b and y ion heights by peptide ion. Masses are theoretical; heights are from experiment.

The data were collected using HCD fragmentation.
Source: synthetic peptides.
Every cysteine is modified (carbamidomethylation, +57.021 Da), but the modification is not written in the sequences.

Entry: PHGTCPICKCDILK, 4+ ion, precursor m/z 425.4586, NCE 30
pico m/z 147.113, int. 95 y1
pico m/z 187.144, int. 10 y3++
pico m/z 235.119, int. 52 b2
pico m/z 260.197, int. 35 y2
pico m/z 277.113, int. 15 b5++
pico m/z 292.140, int. 16 b3
pico m/z 325.639, int. 7 b6++
pico m/z 373.281, int. 22 y3
pico m/z 382.872, int. 35 y9+++
pico m/z 393.188, int. 42 b4
pico m/z 468.736, int. 100 y7++
pico m/z 525.278, int. 38 y8++
pico m/z 553.219, int. 59 b5
pico m/z 573.804, int. 97 y9++
pico m/z 648.339, int. 34 y5
pico m/z 704.343, int. 10 y11++
pico m/z 776.433, int. 14 y6
pico m/z 936.464, int. 46 y7
pico m/z 1049.548, int. 11 y8

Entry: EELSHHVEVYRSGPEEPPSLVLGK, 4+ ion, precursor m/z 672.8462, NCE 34
pico m/z 147.113, int. 35 y1
pico m/z 159.113, int. 5 y3++
pico m/z 204.134, int. 93 y2
pico m/z 259.092, int. 25 b2
pico m/z 317.218, int. 73 y3
pico m/z 354.173, int. 4 b9+++
pico m/z 357.231, int. 24 y7++
pico m/z 405.758, int. 100 y8++
pico m/z 416.287, int. 24 y4
pico m/z 459.209, int. 4 b4
pico m/z 529.371, int. 9 y5
pico m/z 596.267, int. 7 b5
pico m/z 612.288, int. 3 b10++
pico m/z 616.403, int. 22 y6
pico m/z 626.959, int. 3 b16+++
pico m/z 659.310, int. 7 b17+++
pico m/z 690.339, int. 12 b11++
pico m/z 698.372, int. 12 y19+++
pico m/z 713.456, int. 95 y7
pico m/z 733.326, int. 13 b6
pico m/z 744.059, int. 6 y20+++
pico m/z 773.069, int. 6 y21+++
pico m/z 791.389, int. 8 b21+++
pico m/z 810.508, int. 62 y8
pico m/z 810.764, int. 8 y22+++
pico m/z 810.892, int. 13 b14++
pico m/z 814.936, int. 7 y15++
pico m/z 832.395, int. 7 b7
pico m/z 853.778, int. 3 y23+++
pico m/z 864.470, int. 9 y16++
pico m/z 875.413, int. 25 b15++
pico m/z 928.991, int. 22 y17++
pico m/z 939.935, int. 40 b16++
pico m/z 978.525, int. 13 y18++
pico m/z 1047.055, int. 8 y19++
pico m/z 1080.503, int. 5 b19++
pico m/z 1137.045, int. 4 b20++

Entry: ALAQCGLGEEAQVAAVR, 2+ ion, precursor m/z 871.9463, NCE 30
pico m/z 175.119, int. 26 y1
pico m/z 185.128, int. 33 b2
pico m/z 256.166, int. 12 b3
pico m/z 274.187, int. 8 y2
pico m/z 345.224, int. 21 y3
pico m/z 384.224, int. 9 b4
pico m/z 416.262, int. 26 y4
pico m/z 601.276, int. 9 b6
pico m/z 643.389, int. 15 y6
pico m/z 714.426, int. 25 y7
pico m/z 771.382, int. 10 b8
pico m/z 843.468, int. 24 y8
pico m/z 972.511, int. 19 y9
pico m/z 1029.532, int. 100 y10
pico m/z 1142.616, int. 31 y11
pico m/z 1199.638, int. 54 y12
pico m/z 1359.669, int. 51 y13

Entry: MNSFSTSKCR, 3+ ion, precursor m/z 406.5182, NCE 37
pico m/z 175.119, int. 83 y1
pico m/z 275.642, int. 6 y4++
pico m/z 326.166, int. 8 y5++
pico m/z 333.123, int. 5 b3
pico m/z 335.150, int. 22 y2
pico m/z 369.682, int. 12 y6++
pico m/z 443.216, int. 6 y7++
pico m/z 463.245, int. 18 y3
pico m/z 550.277, int. 53 y4
pico m/z 651.324, int. 42 y5
pico m/z 738.356, int. 100 y6
pico m/z 885.425, int. 11 y7
pico m/z 972.457, int. 6 y8

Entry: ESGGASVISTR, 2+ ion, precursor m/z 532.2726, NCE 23
pico m/z 175.119, int. 5 y1
pico m/z 217.082, int. 16 b2
pico m/z 276.167, int. 9 y2
pico m/z 331.125, int. 4 b4
pico m/z 363.199, int. 73 y3
pico m/z 402.162, int. 10 b5
pico m/z 424.235, int. 7 y9++
pico m/z 467.751, int. 7 y10++
pico m/z 476.283, int. 100 y4
pico m/z 489.194, int. 4 b6
pico m/z 575.351, int. 43 y5
pico m/z 588.262, int. 4 b7
pico m/z 662.383, int. 99 y6
pico m/z 701.346, int. 3 b8
pico m/z 733.420, int. 17 y7
pico m/z 790.442, int. 11 y8
pico m/z 847.463, int. 46 y9
pico m/z 934.495, int. 3 y10

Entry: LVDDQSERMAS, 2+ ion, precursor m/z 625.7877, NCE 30
pico m/z 106.050, int. 3 y1
pico m/z 177.087, int. 4 y2
pico m/z 213.160, int. 42 b2
pico m/z 308.127, int. 1 y3
pico m/z 328.187, int. 10 b3
pico m/z 404.685, int. 1 y7++
pico m/z 443.214, int. 6 b4
pico m/z 462.198, int. 1 y8++
pico m/z 464.229, int. 7 y4
pico m/z 472.228, int. 15 b8++
pico m/z 519.711, int. 1 y9++
pico m/z 537.748, int. 3 b9++
pico m/z 569.246, int. 3 y10++
pico m/z 571.272, int. 2 b5
pico m/z 573.266, int. 2 b10++
pico m/z 593.271, int. 6 y5
pico m/z 658.304, int. 1 b6
pico m/z 680.303, int. 25 y6
pico m/z 808.362, int. 18 y7
pico m/z 923.389, int. 19 y8
pico m/z 943.448, int. 6 b8
pico m/z 1038.416, int. 100 y9
pico m/z 1074.488, int. 4 b9
pico m/z 1137.484, int. 9 y10
pico m/z 1145.526, int. 1 b10

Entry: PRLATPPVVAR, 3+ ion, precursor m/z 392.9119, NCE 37
pico m/z 175.119, int. 41 y1
pico m/z 184.126, int. 1 b3++
pico m/z 219.645, int. 2 b4++
pico m/z 246.156, int. 10 y2
pico m/z 254.161, int. 24 b2
pico m/z 270.169, int. 2 b5++
pico m/z 271.176, int. 13 y5++
pico m/z 318.695, int. 8 b6++
pico m/z 319.703, int. 5 y6++
pico m/z 345.224, int. 35 y3
pico m/z 367.245, int. 9 b3
pico m/z 438.282, int. 19 b4
pico m/z 444.293, int. 29 y4
pico m/z 539.330, int. 38 b5
pico m/z 540.338, int. 12 y10++
pico m/z 541.346, int. 100 y5
pico m/z 636.383, int. 1 b6
pico m/z 638.398, int. 7 y6

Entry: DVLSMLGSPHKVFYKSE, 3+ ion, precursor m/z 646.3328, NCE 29
pico m/z 148.060, int. 100 y1
pico m/z 215.103, int. 65 b2
pico m/z 235.092, int. 16 y2
pico m/z 328.187, int. 20 b3
pico m/z 363.187, int. 14 y3
pico m/z 415.219, int. 7 b4
pico m/z 519.258, int. 8 b10++
pico m/z 567.801, int. 13 y9++
pico m/z 611.317, int. 16 y10++
pico m/z 639.828, int. 36 y11++
pico m/z 673.319, int. 10 y5
pico m/z 696.370, int. 33 y12++
pico m/z 761.890, int. 33 y13++
pico m/z 772.388, int. 9 y6
pico m/z 805.406, int. 81 y14++
pico m/z 861.948, int. 42 y15++
pico m/z 895.469, int. 16 b16++
pico m/z 1134.594, int. 8 y9

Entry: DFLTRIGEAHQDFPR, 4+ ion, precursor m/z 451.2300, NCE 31
pico m/z 175.119, int. 8 y1
pico m/z 263.103, int. 11 b2
pico m/z 272.172, int. 7 y2
pico m/z 331.666, int. 1 y5++
pico m/z 376.187, int. 1 b3
pico m/z 400.196, int. 11 y6++
pico m/z 419.240, int. 22 y3
pico m/z 435.714, int. 12 y7++
pico m/z 442.562, int. 2 y11+++
pico m/z 476.244, int. 40 y12+++
pico m/z 502.264, int. 1 b9++
pico m/z 513.939, int. 100 y13+++
pico m/z 528.747, int. 5 y9++
pico m/z 534.267, int. 18 y4
pico m/z 562.962, int. 4 y14+++
pico m/z 585.289, int. 3 y10++
pico m/z 634.823, int. 3 b11++
pico m/z 662.326, int. 26 y5
pico m/z 663.339, int. 11 y11++
pico m/z 713.863, int. 2 y12++
pico m/z 770.405, int. 1 y13++
pico m/z 799.385, int. 2 y6
pico m/z 870.422, int. 1 y7

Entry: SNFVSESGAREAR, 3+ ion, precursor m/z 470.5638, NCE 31
pico m/z 175.119, int. 5 y1
pico m/z 202.082, int. 28 b2
pico m/z 246.156, int. 12 y2
pico m/z 330.183, int. 1 y6++
pico m/z 349.151, int. 7 b3
pico m/z 373.699, int. 11 y7++
pico m/z 375.199, int. 1 y3
pico m/z 438.220, int. 6 y8++
pico m/z 448.219, int. 1 b4
pico m/z 481.736, int. 100 y9++
pico m/z 531.270, int. 57 y10++
pico m/z 604.805, int. 63 y11++
pico m/z 661.826, int. 2 y12++
pico m/z 746.390, int. 1 y7
pico m/z 962.465, int. 1 y9

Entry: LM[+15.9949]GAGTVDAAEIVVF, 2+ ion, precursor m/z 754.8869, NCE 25
pico m/z 166.086, int. 19 y1
pico m/z 261.127, int. 3 b2
pico m/z 265.155, int. 57 y2
pico m/z 364.223, int. 5 y3
pico m/z 389.185, int. 5 b4
pico m/z 547.254, int. 4 b6
pico m/z 646.323, int. 4 b7
pico m/z 761.350, int. 6 b8
pico m/z 832.387, int. 6 b9
pico m/z 903.424, int. 12 b10
pico m/z 1032.467, int. 100 b11
pico m/z 1145.551, int. 50 b12
pico m/z 1244.619, int. 29 b13

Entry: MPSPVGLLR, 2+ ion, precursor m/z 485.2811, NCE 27
pico m/z 175.119, int. 5 y1
pico m/z 229.101, int. 22 b2
pico m/z 279.192, int. 1 y5++
pico m/z 288.203, int. 2 y2
pico m/z 316.133, int. 31 b3
pico m/z 327.719, int. 48 y6++
pico m/z 371.235, int. 25 y7++
pico m/z 401.287, int. 1 y3
pico m/z 413.185, int. 1 b4
pico m/z 419.761, int. 100 y8++
pico m/z 458.309, int. 20 y4
pico m/z 512.254, int. 2 b5
pico m/z 557.377, int. 12 y5
pico m/z 654.430, int. 86 y6
pico m/z 682.359, int. 1 b7
pico m/z 741.462, int. 71 y7
pico m/z 795.443, int. 1 b8
pico m/z 838.515, int. 71 y8

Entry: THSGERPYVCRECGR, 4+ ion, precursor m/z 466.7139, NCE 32
pico m/z 175.119, int. 1 y1
pico m/z 232.140, int. 1 y2
pico m/z 239.114, int. 15 b2
pico m/z 326.146, int. 1 b3
pico m/z 334.659, int. 1 b6++
pico m/z 339.161, int. 1 y5++
pico m/z 392.171, int. 2 y3
pico m/z 399.515, int. 1 y9+++
pico m/z 419.176, int. 1 y6++
pico m/z 451.549, int. 3 y10+++
pico m/z 464.717, int. 1 b8++
pico m/z 468.711, int. 2 y7++
pico m/z 494.563, int. 1 y11+++
pico m/z 513.570, int. 11 y12+++
pico m/z 521.214, int. 2 y4
pico m/z 542.581, int. 100 y13+++
pico m/z 550.242, int. 3 y8++
pico m/z 588.267, int. 6 y14+++
pico m/z 594.267, int. 1 b10++
pico m/z 598.769, int. 11 y9++
pico m/z 668.311, int. 1 b6